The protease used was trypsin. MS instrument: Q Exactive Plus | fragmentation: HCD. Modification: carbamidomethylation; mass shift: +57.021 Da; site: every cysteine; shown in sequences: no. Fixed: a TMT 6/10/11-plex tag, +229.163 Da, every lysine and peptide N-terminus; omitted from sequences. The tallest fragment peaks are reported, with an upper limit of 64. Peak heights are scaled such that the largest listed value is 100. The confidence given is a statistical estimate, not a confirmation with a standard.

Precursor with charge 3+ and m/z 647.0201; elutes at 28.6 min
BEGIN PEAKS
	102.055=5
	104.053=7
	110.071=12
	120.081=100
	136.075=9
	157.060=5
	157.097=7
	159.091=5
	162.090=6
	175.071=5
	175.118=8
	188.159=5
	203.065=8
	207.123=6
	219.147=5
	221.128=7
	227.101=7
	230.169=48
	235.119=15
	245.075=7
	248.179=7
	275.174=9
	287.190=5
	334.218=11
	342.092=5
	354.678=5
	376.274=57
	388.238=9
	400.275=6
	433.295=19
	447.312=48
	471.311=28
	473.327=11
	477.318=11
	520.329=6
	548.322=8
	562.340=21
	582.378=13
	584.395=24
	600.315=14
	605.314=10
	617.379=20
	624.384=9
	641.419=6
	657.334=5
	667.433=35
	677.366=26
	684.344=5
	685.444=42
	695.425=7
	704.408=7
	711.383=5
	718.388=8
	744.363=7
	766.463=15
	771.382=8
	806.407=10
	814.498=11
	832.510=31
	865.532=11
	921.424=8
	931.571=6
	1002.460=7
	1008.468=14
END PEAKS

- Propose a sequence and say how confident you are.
  GLAITFVSDEN(deam)DAK
Confidence: very high
Also possible: none

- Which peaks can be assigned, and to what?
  {"102.055": "E immonium", "120.081": "F immonium", "175.071": "int. SD-28", "203.065": "int. SD", "230.169": "cleaved tag", "245.075": "int. DE", "287.190": "b1", "376.274": "y1", "400.275": "b2", "447.312": "y2", "471.311": "b3", "562.340": "y3", "584.395": "b4", "667.433": "b5-18", "677.366": "y4", "685.444": "b5", "806.407": "y5", "814.498": "b6-18", "832.510": "b6", "921.424": "y6", "931.571": "b7", "1008.468": "y7"}

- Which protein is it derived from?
  Spliceosome RNA helicase DDX39B (DDX39B, Q5ZHZ0), residues 385 to 398.

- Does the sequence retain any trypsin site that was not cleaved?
  Count: 0.

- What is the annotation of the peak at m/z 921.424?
  The m/z 921.424 peak is y6, meaning the last 6 residues (DENDAK), charge 1+.

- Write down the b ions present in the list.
  b1, b2, b3, b4, b5, b6 and b7.